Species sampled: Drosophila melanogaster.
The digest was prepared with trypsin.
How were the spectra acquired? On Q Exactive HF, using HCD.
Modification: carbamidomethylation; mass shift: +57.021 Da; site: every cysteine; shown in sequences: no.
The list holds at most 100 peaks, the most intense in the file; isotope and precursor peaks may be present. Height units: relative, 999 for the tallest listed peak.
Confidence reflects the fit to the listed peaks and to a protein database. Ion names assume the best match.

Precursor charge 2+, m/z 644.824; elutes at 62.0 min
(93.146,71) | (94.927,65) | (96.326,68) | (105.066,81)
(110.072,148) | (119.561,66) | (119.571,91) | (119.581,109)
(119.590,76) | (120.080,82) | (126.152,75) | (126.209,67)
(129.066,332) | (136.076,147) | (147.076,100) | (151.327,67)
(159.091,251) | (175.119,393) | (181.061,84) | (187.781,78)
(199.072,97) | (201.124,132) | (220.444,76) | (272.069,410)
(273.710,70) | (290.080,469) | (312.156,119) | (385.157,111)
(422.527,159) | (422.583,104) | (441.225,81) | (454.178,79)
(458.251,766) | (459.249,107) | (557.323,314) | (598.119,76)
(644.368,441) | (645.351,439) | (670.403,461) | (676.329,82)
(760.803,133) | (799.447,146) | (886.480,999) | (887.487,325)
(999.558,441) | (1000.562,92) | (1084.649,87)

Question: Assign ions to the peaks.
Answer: 175.119 y(1) +R, 458.251 y(3) +PW, 557.323 y(4) +V, 670.403 y(5) +I, 799.447 y(6) +E, 886.480 y(7) +S, 999.558 y(8) +I, 290.080 b(2) +EC, 441.225 y(3)-NH3, 272.069 b(2)-H2O, 385.157 b(3)-H2O, 201.124 IS internal, 159.091 W immonium, 887.487 y(7) iso1, 1000.562 y(8) iso1

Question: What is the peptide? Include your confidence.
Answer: ECISEIVPWR
Estimated confidence: 99%

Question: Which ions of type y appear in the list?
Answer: y1, y3, y4, y5, y6, y7 and y8.

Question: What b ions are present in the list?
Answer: b2.

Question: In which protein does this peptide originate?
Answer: Acetyl-CoA carboxylase, isoform A (Acc, A1Z784), residues 2333 to 2342.